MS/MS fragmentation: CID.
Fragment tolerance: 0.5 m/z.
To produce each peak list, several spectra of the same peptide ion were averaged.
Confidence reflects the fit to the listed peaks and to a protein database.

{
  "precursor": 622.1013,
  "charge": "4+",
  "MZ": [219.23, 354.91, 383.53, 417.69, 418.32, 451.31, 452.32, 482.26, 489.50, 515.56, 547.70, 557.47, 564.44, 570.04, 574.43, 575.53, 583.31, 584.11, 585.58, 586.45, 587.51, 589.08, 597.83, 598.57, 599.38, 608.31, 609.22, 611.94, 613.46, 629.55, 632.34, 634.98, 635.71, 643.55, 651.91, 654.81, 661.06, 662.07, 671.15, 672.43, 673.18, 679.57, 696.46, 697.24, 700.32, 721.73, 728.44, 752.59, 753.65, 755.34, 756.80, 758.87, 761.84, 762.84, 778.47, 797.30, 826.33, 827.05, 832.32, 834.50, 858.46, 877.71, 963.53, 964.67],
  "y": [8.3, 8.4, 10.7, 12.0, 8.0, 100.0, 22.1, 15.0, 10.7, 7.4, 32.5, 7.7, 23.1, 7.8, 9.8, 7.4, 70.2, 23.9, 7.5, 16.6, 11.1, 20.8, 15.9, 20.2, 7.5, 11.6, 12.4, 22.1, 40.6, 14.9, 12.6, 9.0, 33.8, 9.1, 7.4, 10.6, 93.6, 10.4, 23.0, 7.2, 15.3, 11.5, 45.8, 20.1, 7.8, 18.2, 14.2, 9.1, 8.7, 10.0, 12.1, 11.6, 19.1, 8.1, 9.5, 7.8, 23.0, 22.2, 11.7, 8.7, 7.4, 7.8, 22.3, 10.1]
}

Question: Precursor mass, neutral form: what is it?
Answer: Multiplying (m/z − 1.00728) by 4 gives a neutral mass of 2484.376 Da.

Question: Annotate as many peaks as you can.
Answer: y1 +K[iTRAQ8plex] at 451.31, y2 +L at 564.44, y3 +A at 635.71, y10^2 at 661.06, y11^2 +A at 696.46, y12^2 +M at 761.84, y13^2 +E at 826.33, b3 +[iTRAQ8plex]-GLV at 574.43, b5 +FI at 834.50, b6 +E at 963.53, b8^2 +MA at 583.31, y10-18^2 at 651.91, y1 isotope at 452.32, b6 isotope at 964.67

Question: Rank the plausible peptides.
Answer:
* [iTRAQ8plex]-GLVFIEMASPEEAATALK[iTRAQ8plex], 0.99

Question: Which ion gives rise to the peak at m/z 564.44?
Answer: Ion y2 is the peak at m/z 564.44: the last 2 residues (LK), charge 1+.

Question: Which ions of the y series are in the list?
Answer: y1, y2, y3, y10, y11, y12 and y13.

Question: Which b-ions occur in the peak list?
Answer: b3, b5, b6 and b8.